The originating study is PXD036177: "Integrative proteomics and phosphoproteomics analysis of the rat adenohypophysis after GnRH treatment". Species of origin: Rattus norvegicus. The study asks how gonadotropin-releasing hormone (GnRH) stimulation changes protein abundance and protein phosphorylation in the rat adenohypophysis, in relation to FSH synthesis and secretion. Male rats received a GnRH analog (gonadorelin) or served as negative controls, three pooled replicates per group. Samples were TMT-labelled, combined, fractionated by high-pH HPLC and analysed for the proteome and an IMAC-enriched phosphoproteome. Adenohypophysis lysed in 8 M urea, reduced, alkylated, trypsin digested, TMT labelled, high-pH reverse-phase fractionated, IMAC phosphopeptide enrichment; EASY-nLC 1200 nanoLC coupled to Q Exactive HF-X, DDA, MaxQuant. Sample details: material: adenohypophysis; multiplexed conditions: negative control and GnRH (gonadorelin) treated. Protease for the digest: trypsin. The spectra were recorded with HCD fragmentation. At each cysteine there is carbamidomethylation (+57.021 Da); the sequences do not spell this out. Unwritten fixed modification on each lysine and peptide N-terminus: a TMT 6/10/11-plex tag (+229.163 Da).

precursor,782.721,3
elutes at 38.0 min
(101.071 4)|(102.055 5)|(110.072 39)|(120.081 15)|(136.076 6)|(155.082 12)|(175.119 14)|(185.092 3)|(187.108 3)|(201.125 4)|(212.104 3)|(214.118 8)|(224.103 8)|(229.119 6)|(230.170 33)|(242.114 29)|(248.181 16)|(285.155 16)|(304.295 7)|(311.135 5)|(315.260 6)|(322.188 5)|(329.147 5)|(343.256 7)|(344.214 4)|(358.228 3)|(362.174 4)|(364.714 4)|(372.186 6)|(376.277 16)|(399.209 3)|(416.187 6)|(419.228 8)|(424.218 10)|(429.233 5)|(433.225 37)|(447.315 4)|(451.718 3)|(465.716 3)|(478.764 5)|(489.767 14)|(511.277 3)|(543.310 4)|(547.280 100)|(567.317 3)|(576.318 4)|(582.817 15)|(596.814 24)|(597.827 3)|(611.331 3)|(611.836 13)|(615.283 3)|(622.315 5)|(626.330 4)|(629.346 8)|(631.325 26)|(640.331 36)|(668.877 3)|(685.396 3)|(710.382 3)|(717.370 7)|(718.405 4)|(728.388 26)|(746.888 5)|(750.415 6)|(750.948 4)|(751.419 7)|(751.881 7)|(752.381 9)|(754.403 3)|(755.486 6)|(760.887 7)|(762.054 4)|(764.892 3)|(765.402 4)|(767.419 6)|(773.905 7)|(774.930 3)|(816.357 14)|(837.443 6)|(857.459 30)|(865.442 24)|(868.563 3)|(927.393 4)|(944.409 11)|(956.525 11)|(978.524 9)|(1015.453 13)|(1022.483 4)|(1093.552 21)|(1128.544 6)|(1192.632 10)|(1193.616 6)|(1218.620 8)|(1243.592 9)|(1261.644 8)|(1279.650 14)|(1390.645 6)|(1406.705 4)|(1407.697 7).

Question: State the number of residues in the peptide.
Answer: Residues: 19.

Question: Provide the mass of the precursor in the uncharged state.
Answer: M = (m/z − 1.00728) × 3 = 2345.141 Da.

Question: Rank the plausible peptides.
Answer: NPSTVEVFDLAQSNSEHSR
Match probability: 0.99

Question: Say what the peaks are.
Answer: 175.119 = y1 +R; 399.209 = y3 +HS; 615.283 = y5 +SE; 816.357 = y7 +SN; 944.409 = y8 +Q; 1015.453 = y9 +A; 1128.544 = y10 +L; 1390.645 = y12 +FD; 344.214 = b1 +N; 629.346 = b4 +PST; 857.459 = b6 +VE; 956.525 = b7 +V; 1218.620 = b9 +FD; 927.393 = y8-NH3; 511.277 = b3-NH3; 611.331 = b4-H2O; 101.071 = immonium Q; 102.055 = immonium E; 110.072 = immonium H; 120.081 = immonium F; 230.170 = cleaved tag

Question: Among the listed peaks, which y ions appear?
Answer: y1, y3, y5, y7, y8, y9, y10 and y12.